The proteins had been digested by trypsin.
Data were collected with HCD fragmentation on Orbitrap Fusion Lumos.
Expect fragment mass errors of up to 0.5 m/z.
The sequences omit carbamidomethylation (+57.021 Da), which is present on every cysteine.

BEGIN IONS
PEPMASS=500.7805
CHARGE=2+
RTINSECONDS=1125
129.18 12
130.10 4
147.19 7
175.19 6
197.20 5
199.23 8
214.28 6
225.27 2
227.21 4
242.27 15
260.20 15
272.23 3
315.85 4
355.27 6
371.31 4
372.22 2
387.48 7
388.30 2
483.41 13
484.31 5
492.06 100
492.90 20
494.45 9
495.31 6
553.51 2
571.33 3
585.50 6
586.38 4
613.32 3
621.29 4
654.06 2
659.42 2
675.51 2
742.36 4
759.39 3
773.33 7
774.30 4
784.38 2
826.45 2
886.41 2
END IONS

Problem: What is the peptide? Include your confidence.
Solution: QIEELRGR, good

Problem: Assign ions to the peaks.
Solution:
* 175.19 = y1
* 225.27 = b2-17
* 242.27 = b2
* 315.85 = y5^2
* 483.41 = b4-17 or y4-18
* 492.06 = parent-18^2
* 585.50 = a5
* 613.32 = b5
* 759.39 = y6
* 826.45 = b7

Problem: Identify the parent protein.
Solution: Voltage-gated monoatomic cation channel TMEM109 (Tmem109, Q3UBX0), residues 222 to 229.

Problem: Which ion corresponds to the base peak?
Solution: Peak at m/z 492.06, assigned parent-18^2: the whole peptide after loss of water.

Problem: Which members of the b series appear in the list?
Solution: b2, b5 and b7.

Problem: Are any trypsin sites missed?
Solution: Missed cleavages: 1; C-terminal to R6.